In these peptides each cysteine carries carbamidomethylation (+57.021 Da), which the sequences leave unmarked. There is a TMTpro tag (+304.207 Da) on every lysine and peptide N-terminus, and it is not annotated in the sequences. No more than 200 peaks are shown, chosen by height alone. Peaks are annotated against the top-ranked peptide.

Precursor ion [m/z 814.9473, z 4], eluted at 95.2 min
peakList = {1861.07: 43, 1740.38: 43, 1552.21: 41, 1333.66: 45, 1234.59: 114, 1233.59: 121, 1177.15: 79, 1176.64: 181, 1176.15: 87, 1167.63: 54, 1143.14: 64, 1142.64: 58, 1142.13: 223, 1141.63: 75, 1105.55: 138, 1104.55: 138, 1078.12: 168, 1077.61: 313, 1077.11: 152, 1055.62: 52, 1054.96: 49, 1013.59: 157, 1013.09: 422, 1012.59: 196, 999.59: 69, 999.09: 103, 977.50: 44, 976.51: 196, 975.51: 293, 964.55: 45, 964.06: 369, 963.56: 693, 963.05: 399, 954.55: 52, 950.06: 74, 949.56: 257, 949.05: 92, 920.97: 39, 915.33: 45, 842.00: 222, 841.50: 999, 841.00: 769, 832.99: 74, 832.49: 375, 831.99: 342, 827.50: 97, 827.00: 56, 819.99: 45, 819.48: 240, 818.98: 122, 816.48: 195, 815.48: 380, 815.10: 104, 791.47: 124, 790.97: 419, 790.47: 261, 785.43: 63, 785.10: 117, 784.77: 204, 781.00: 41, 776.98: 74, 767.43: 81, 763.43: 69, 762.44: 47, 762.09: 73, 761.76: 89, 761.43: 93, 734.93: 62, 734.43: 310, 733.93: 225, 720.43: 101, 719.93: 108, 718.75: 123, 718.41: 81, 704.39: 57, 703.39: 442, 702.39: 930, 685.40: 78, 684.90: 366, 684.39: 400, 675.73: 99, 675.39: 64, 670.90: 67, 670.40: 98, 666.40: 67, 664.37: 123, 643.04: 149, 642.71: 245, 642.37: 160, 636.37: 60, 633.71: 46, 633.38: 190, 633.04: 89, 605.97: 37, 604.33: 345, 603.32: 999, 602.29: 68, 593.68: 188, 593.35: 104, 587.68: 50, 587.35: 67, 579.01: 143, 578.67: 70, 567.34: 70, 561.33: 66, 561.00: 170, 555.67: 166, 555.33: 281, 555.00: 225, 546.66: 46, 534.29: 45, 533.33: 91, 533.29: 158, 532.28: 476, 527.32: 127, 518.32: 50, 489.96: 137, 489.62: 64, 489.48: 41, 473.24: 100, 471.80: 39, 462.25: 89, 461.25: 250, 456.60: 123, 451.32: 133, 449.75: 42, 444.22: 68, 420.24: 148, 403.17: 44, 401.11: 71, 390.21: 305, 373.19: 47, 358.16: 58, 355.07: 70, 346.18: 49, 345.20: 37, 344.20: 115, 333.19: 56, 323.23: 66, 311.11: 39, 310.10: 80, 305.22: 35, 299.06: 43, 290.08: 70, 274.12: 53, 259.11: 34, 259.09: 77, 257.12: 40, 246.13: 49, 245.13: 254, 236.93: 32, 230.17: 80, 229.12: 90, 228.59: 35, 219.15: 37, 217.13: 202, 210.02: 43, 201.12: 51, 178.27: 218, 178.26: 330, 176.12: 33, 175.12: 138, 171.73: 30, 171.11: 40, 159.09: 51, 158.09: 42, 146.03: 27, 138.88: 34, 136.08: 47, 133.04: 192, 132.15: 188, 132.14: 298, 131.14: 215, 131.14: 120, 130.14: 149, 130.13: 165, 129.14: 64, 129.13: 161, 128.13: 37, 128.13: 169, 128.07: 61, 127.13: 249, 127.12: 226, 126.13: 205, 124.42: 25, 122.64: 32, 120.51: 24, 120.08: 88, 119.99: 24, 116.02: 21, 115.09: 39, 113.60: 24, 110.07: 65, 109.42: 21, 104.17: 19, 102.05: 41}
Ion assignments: 175.12 = y1, 333.19 = y3, 390.21 = y4, 461.25 = y5, 532.28 = y6, 603.32 = y7, 702.39 = y8, 975.51 = y10, 1104.55 = y11, 1233.59 = y12, 420.24 = b1, 533.33 = b2, 664.37 = b3, 763.43 = b4, 567.34 = b7(2+), 684.39 = b9(2+), 456.60 = b9(3+), 733.93 = b10(2+), 489.62 = b10(3+), 790.47 = b11(2+), 527.32 = b11(3+), 841.00 = b12(2+), 561.00 = b12(3+), 593.35 = b13(3+), 963.05 = b14(2+), 642.37 = b14(3+), 1012.59 = b15(2+), 675.39 = b15(3+), 1077.11 = b16(2+), 718.41 = b16(3+), 1141.63 = b17(2+), 158.09 = y1-NH3, 373.19 = y4-NH3, 444.22 = y5-NH3, 831.99 = b12-H2O(2+), 636.37 = a3, 171.11 = internal-VA, 201.12 = internal-VT, 217.13 = internal-PF-CO, 229.12 = internal-VE, 245.13 = internal-PF, 246.13 = internal-CL-CO, 257.12 = internal-AAGG, 259.09 = internal-EE, 274.12 = internal-CL, 290.08 = internal-EC, 344.20 = internal-PFV, 346.18 = internal-TPF, 358.16 = internal-VEE, 403.17 = internal-ECL, 473.24 = internal-PFVE, 602.29 = internal-PFVEE, 102.05 = immonium E, 110.07 = immonium H, 120.08 = immonium F, 133.04 = immonium C(cam), 305.22 = cleaved tag, 126.13 = tag reporter, 127.12 = tag reporter, 127.13 = tag reporter, 128.13 = tag reporter, 128.13 = tag reporter, 129.13 = tag reporter, 129.14 = tag reporter, 130.13 = tag reporter, 130.14 = tag reporter, 131.14 = tag reporter, 131.14 = tag reporter, 132.14 = tag reporter, 132.15 = tag reporter, 176.12 = y1 iso1, 345.20 = internal-PFV iso1, 462.25 = y5 iso1, 533.29 = y6 iso1, 534.29 = y6 iso2, 561.33 = b12(3+) iso1, 593.68 = b13(3+) iso1, 604.33 = y7 iso1, 642.71 = b14(3+) iso1, 643.04 = b14(3+) iso2, 675.73 = b15(3+) iso1, 684.90 = b9(2+) iso1, 685.40 = b9(2+) iso2, 703.39 = y8 iso1, 704.39 = y8 iso2, 718.75 = b16(3+) iso1, 734.43 = b10(2+) iso1, 734.93 = b10(2+) iso2, 790.97 = b11(2+) iso1, 791.47 = b11(2+) iso2, 832.49 = b12-H2O(2+) iso1, 832.99 = b12-H2O(2+) iso2, 841.50 = b12(2+) iso1, 842.00 = b12(2+) iso2, 963.56 = b14(2+) iso1, 964.06 = b14(2+) iso2, 964.55 = b14(2+) iso3, 976.51 = y10 iso1, 1013.09 = b15(2+) iso1, 1013.59 = b15(2+) iso2, 1077.61 = b16(2+) iso1, 1078.12 = b16(2+) iso2, 1105.55 = y11 iso1, 1234.59 = y12 iso1
Peptide matches:
* DIMVTIRPHVLTPFVEECLVAAAGGTR | near certain
Mods: only the fixed ones
Error: +5.2 ppm
Protein: Electrogenic aspartate/glutamate antiporter SLC25A13, mitochondrial (Slc25a13, Q9QXX4)
Residues: 185-211
Protein's organism: Mus musculus
Observed mass: 3255.760 Da
Residues the ladder does not order: T5-R7, P8-H9, C18-L19, G25-T26

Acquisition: The sample was prepared from Mus musculus. Recorded for this sample: material: heart. Proteins were proteolysed with trypsin. The fragmentation method was HCD, and the measurements were made on Orbitrap Fusion Lumos.